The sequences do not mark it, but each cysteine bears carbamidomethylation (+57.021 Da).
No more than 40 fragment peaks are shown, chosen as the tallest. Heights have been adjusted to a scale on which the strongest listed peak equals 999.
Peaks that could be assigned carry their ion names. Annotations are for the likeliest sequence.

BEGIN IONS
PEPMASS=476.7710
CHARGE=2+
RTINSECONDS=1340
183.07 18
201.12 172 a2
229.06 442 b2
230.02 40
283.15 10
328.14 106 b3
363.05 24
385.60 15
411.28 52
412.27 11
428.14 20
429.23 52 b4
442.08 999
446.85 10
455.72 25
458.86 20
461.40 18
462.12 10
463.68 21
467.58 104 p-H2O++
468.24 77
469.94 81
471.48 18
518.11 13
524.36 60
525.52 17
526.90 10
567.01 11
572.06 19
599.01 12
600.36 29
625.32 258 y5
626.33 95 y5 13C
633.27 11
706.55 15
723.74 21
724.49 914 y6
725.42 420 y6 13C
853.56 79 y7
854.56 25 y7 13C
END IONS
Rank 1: VEVTIYTK
Conf.: confident
Matched intensity: 61%; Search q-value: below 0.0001

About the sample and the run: The sample material stems from Eubacterium limosum. Sample conditions: strain: ATCC 8486; material: cells; medium: defined medium with 50 mM proline betaine; treatment: growth substrate proline betaine. The peptides result from digestion with trypsin. Recorded on Orbitrap Fusion. The fragment scans are low resolution (about ±0.5 m/z).